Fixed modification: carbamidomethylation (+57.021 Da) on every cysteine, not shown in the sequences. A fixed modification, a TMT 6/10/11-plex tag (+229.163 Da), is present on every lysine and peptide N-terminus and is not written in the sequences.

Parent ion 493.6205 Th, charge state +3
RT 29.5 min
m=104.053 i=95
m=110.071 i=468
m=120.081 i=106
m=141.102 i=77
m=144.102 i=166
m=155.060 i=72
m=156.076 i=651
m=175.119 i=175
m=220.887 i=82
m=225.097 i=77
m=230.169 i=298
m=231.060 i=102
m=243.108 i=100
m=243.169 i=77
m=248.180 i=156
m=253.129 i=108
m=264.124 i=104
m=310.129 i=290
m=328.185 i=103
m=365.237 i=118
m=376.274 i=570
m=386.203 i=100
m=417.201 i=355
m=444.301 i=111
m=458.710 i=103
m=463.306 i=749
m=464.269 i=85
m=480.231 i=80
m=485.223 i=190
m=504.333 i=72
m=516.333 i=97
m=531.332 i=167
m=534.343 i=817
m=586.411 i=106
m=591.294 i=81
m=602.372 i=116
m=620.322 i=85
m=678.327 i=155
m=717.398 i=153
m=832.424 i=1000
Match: TLSADDIASK
How sure: 99%
Modifications: only the fixed ones
Precursor error: +0.2 ppm
Bonds covered: 8 of 9
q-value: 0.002
Species: Oceanidesulfovibrio marinus
Measured neutral mass: 1477.840 Da
Peak assignments: 230.17 whole tag | 231.06 internal DD | 376.27 y(1) | 444.30 b(2) | 463.31 y(2) | 516.33 y(3)-H2O | 531.33 b(3) | 534.34 y(3) | 602.37 b(4) | 717.40 b(5) | 832.42 b(6)

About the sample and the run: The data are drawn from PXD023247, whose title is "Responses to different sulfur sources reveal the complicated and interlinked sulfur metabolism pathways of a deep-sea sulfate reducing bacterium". Sample from Oceanidesulfovibrio marinus. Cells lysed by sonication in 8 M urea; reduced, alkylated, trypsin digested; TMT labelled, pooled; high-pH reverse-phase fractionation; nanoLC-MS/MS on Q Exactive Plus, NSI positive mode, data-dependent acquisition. Digestion enzyme: trypsin. Instrument: Q Exactive Plus (fragmentation by HCD).